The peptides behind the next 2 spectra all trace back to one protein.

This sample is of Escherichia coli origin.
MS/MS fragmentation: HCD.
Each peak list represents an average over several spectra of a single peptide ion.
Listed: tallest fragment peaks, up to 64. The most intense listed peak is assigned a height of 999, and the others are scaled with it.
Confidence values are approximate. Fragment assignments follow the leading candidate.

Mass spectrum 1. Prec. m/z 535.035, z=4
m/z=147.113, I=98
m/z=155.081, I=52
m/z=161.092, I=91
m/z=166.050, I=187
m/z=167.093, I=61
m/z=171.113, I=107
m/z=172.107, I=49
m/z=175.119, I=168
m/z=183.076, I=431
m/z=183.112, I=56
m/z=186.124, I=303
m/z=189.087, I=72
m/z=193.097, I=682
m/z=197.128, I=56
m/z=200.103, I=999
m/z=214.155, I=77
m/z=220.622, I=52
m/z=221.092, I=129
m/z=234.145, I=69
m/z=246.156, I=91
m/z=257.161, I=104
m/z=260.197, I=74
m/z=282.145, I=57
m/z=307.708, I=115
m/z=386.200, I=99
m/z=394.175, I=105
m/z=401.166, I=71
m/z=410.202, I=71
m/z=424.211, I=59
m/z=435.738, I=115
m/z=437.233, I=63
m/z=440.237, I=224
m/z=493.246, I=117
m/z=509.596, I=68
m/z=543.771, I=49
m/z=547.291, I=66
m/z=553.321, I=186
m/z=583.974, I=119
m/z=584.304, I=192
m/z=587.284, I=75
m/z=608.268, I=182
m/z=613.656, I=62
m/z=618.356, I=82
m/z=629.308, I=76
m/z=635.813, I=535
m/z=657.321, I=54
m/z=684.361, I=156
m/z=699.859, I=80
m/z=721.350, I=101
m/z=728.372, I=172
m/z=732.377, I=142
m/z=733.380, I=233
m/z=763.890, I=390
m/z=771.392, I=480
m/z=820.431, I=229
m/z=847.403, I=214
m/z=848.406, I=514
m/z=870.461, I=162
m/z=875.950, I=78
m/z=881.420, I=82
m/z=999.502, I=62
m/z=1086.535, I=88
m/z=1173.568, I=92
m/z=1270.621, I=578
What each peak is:
ion	m/z
y4	440.24
y4(2+)	220.62
y5 +I	553.32
y6 +M	684.36
y7 +S	771.39
y7(2+)	386.20
y8 +V	870.46
y8(2+)	435.74
y9 +E	999.50
y10 +S	1086.54
y10(2+)	543.77
y11 +S	1173.57
y11(2+)	587.28
y12 +P	1270.62
y12(2+)	635.81
y12(3+)	424.21
y13(2+) +K	699.86
y14(2+) +G	728.37
y15(2+) +A	763.89
y15(3+)	509.60
y16(2+) +I	820.43
y16(3+)	547.29
y18(3+) +AQ	613.66
b2 +AQ	200.10
y17-NH3(2+)	875.95
b2-NH3	183.08
b3-NH3	282.15
a2	172.11
VA internal	171.11
GK internal	186.12
AGK internal	257.16
PSSE internal	401.17
Candidates:
1. AQVAQIAGKPSSEVSMIHARG, probability 99%

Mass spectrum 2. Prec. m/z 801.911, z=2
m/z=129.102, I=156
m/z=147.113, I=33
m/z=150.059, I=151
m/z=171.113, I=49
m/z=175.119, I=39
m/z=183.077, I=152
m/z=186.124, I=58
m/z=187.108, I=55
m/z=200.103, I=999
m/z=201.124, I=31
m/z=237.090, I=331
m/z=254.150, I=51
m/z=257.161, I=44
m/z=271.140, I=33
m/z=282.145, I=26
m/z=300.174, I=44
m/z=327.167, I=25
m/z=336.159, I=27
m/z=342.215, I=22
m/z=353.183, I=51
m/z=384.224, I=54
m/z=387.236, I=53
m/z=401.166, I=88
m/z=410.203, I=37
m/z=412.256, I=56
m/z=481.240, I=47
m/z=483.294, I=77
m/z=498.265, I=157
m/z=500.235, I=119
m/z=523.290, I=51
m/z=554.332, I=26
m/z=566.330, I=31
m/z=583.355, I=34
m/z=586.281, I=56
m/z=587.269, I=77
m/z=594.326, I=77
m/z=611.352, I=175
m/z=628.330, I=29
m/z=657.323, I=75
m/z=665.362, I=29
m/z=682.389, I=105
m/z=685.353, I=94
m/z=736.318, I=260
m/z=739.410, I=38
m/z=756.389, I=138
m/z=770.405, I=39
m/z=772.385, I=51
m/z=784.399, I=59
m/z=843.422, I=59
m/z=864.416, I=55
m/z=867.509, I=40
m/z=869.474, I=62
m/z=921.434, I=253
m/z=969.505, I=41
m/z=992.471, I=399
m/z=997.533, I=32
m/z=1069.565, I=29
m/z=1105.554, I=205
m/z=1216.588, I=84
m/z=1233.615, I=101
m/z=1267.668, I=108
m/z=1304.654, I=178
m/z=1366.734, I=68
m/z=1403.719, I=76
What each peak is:
ion	m/z
y1 +M	150.06
y2 +S	237.09
y3 +V	336.16
y7	736.32
y8 +K	864.42
y9 +G	921.43
y10 +A	992.47
y11 +I	1105.55
y12 +Q	1233.62
y13 +A	1304.65
y14 +V	1403.72
b2 +AQ	200.10
b5 +VAQ	498.27
b6 +I	611.35
b7 +A	682.39
b8 +G	739.41
b9 +K	867.51
b13	1267.67
b14 +V	1366.73
y12-NH3	1216.59
b2-NH3	183.08
b3-NH3	282.15
b4-NH3	353.18
b5-NH3	481.24
b6-NH3	594.33
b7-NH3	665.36
a6	583.36
VA internal	171.11
GK internal	186.12
VS internal	187.11
AGK internal	257.16
AQIA internal	384.22
PSSE internal	401.17
VAQI internal	412.26
PSSEV internal	500.24
PSSEVS internal	587.27
Candidates:
1. AQVAQIAGKPSSEVSM, probability 99%

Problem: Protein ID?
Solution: Osmotically-inducible putative lipoprotein OsmE (osmE, P0ADB1).

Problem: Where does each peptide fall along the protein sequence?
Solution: AQVAQIAGKPSSEVSM (46-61), AQVAQIAGKPSSEVSMIHARG (46-66).

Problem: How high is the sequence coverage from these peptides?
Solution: 21 of 112 amino acid residues (19%).